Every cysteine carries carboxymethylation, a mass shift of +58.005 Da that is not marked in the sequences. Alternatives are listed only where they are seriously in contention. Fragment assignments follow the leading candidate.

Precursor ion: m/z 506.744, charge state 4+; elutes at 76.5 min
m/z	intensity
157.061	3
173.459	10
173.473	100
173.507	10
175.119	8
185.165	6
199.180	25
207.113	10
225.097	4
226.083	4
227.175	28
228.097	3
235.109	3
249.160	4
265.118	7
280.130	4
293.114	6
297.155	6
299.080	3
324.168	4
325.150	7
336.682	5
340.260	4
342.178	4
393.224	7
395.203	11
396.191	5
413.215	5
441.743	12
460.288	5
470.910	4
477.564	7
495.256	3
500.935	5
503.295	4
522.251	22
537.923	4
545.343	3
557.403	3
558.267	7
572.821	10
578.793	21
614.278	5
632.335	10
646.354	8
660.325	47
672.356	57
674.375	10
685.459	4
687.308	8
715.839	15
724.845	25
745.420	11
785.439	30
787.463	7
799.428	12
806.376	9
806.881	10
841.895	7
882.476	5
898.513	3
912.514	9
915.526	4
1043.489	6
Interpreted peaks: y(1) 175.119, y(4) 503.295, y(5) 632.335, y(6) 745.420, y(7) 882.476, y(7)(2+) 441.743, y(8) 1043.489, y(8)(2+) 522.251, y(9)(2+) 578.793, y(10)(2+) 660.325, y(11)(2+) 724.845, y(12)(2+) 806.376, y(12)(3+) 537.923, y(13)(2+) 841.895, b(3) 342.178, b(4) 413.215, y(11)-H2O(2+) 715.839, b(2)-H2O 225.097, b(2)-NH3 226.083, b(3)-H2O 324.168, b(3)-NH3 325.150, b(4)-H2O 395.203, b(4)-NH3 396.191, b(5)-H2O 558.267, b(6)-H2O 687.308, y(12)(2+)+i 806.881
Ranking:
#1 QNVAYEYLCHLEEAKR, 0.99
Modifications: only the fixed ones; Chemical formula: C88H134N24O29S; Calculated mass: 2022.9469 Da; Intensity explained: 39%; Bonds covered: 11 of 15; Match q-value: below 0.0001

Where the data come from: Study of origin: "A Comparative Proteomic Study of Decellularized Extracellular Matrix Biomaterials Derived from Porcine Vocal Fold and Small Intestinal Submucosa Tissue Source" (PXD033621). In terms of species, the sample is from Sus scrofa. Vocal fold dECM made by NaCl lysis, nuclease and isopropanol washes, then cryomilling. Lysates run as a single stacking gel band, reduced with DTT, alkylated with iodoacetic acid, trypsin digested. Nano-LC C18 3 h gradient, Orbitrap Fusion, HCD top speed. Experimental condition: material: vocal fold; treatment: decellularized. Digestion enzyme: trypsin. For these measurements the instrument was Orbitrap Fusion.